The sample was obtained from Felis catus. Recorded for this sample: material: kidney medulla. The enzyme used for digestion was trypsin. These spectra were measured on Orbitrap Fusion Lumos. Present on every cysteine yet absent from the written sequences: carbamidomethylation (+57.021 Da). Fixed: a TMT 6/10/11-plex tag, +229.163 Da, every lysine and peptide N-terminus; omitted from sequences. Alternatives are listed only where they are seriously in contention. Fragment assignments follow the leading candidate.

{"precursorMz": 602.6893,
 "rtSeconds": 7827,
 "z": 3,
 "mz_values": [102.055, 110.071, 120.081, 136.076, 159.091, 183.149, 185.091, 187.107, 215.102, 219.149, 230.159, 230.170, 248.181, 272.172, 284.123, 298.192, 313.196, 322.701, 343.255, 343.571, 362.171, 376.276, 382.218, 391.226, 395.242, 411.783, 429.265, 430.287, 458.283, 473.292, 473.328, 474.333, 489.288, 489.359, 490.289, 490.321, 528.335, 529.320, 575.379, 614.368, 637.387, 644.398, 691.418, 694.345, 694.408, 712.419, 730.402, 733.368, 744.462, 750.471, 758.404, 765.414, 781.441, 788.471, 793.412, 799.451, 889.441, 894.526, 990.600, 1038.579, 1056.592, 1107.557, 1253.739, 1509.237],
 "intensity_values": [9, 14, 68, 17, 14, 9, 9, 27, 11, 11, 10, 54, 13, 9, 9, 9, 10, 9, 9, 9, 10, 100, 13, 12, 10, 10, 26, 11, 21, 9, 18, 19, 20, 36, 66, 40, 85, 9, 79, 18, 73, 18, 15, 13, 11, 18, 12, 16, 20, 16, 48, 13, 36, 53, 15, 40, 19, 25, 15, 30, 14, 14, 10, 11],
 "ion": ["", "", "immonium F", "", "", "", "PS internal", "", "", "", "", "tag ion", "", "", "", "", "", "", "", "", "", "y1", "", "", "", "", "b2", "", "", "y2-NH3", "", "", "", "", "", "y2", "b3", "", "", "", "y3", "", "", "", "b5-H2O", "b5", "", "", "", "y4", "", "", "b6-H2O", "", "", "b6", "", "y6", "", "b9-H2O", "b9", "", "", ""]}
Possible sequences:
1. AQVPSSLGSLFNK (confidence 0.99)
Elemental formula: C76[13C]8H138N18[15N]2O23 | Share of listed intensity explained: 44% | Backbone bonds with an ion: 9 of 12 | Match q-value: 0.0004 | Protein: Armadillo repeat-containing domain-containing protein (ARMCX3, A0ABI7YDS0) | Residues: 283-295 | Residues the ladder does not order: A1-Q2, P4-S5, G8-S9